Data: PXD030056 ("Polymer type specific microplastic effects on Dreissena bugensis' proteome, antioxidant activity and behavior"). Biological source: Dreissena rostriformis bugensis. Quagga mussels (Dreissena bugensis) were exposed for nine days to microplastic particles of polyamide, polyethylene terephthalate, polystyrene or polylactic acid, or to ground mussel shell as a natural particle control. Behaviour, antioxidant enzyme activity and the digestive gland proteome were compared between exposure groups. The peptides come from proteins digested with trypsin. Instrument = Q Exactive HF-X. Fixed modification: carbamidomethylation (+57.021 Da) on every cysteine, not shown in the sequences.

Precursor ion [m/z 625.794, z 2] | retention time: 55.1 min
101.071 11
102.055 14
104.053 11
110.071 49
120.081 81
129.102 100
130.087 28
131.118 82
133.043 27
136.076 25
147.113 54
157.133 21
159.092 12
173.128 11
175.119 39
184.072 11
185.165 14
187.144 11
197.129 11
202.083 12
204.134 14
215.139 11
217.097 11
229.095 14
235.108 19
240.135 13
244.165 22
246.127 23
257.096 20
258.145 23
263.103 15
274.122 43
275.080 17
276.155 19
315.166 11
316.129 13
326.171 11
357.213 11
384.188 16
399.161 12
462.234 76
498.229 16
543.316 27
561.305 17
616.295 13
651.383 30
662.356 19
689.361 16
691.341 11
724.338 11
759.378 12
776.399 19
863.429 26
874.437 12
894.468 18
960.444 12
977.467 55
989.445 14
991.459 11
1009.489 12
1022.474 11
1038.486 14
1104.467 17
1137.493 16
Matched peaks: 129.102 -> y1-H2O | 462.234 -> y3 | 977.467 -> y8 | 147.113 -> y1 | 274.122 -> b2 | 130.087 -> y1-NH3 | 133.043 -> Imm-C(cam) | 863.429 -> y7 | 258.145 -> y2-H2O | 246.127 -> a2 | 276.155 -> y2 | 776.399 -> y6 | 662.356 -> y5 | 561.305 -> y4 | 1104.467 -> b9 | 1137.493 -> y9 | 102.055 -> Imm-E | 960.444 -> y8-NH3 | 159.092 -> Imm-W | 759.378 -> y6-NH3 | 315.166 -> internal-NTV
Likeliest peptide: LCNSNTVWEK, confident, 99%
Formula: C53H83N15O18S; Theoretical neutral mass: 1249.5761 Da; Matched intensity: 43%; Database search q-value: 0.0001; Observed mass: 1249.573 Da; Residues whose order the peaks leave open: none